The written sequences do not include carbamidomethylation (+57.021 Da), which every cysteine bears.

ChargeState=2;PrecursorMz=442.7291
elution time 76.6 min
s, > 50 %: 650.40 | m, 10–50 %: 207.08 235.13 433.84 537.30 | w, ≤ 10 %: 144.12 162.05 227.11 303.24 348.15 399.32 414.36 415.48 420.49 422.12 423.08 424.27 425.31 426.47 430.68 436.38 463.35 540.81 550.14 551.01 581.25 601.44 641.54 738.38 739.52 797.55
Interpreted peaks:
y3 +FQK: 422.12
y4 +D: 537.30
y5 +L: 650.40
y6^2 +F: 399.32
b2 +SF: 235.13
b3 +L: 348.15
b6 +DFQ: 738.38
a2: 207.08
precursor-H2O^2: 433.84
y3 13C: 423.08
b6 13C: 739.52
Proposed peptide: SFLDFQK
Probability correct: 99%
PTMs: none
Formula: C42H61N9O12
Calculated monoisotopic mass: 883.4440 Da
Error: -0.4 ppm
Bonds covered: 5 of 6
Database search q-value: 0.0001
From protein: Protein-disulfide isomerase (dsbA, A0A0H3KAA7)
Taxon: Staphylococcus aureus
Observed mass: 883.444 Da

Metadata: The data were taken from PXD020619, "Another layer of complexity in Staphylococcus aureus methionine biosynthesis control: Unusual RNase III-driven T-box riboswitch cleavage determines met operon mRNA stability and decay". The biological source of the sample is Staphylococcus aureus subsp. aureus str. Newman. Conditions of this sample: strain: Newman; material: cells; medium: chemically defined medium without methionine; treatment: methionine addition after methionine deprivation; dose: 10 mM methionine; time: 240 min after methionine addition; method: Orbitrap Elite, label-free. Protease: trypsin. Fragmentation = CID. Fragment masses are of low resolution, good to about 0.5 m/z.